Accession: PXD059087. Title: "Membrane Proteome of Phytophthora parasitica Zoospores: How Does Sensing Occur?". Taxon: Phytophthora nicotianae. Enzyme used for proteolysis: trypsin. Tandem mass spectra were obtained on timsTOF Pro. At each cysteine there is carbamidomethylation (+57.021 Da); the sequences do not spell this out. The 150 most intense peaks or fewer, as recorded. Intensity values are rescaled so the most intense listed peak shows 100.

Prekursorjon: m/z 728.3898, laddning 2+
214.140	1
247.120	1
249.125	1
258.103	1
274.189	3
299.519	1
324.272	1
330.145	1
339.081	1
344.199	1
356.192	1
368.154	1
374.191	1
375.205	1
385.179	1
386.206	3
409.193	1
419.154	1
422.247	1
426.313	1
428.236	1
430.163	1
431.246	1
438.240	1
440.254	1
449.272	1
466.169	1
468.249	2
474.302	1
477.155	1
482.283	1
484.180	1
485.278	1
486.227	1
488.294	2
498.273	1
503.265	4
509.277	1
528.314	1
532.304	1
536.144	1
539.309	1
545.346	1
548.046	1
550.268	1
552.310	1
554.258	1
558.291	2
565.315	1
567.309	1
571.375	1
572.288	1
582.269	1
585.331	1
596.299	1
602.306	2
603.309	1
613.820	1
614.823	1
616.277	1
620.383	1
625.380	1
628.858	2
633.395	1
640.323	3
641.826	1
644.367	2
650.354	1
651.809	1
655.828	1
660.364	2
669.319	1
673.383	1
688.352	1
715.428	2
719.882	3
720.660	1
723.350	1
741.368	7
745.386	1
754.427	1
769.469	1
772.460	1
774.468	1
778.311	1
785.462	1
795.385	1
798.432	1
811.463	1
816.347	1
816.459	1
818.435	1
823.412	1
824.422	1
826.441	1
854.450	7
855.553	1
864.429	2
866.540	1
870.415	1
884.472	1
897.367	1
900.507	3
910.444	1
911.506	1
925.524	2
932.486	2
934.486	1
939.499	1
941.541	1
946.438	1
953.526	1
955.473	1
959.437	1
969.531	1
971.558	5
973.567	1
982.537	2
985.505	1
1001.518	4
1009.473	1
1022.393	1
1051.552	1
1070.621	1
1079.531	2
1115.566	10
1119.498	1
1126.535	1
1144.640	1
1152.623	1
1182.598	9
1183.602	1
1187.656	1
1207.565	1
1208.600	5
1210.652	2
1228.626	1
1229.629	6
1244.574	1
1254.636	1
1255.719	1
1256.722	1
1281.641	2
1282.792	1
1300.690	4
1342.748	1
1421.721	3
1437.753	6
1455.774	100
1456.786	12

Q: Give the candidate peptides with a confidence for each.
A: GVAINFLTHNDVR, 0.99

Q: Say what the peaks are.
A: 274.189: y2; 503.265: y4; 640.323: y5; 741.368: y6; 854.450: y7; 1001.518: y8; 1115.566: y9; 558.291: y9(2+); 1228.626: y10; 650.354: y11(2+); 715.428: b7; 816.459: b8; 953.526: b9; 1182.598: b11; 1281.641: b12; 486.227: y4-17; 723.350: y6-18; 1210.652: y10-18; 641.826: y11-17(2+); 438.240: b5-17; 719.882: prec-17(2+); 1455.774: prec; 375.205: int INF; 1183.602: b11+i; 1456.786: prec+i
Further peaks fit a co-eluting peptide: ISANVAQQVAVEVK (2+, m/z 728.42): 386.206: b4; 485.278: b5; 772.460: y7; 911.506: b9; 971.558: y9; 982.537: b10; 1070.621: y10; 1342.748: y13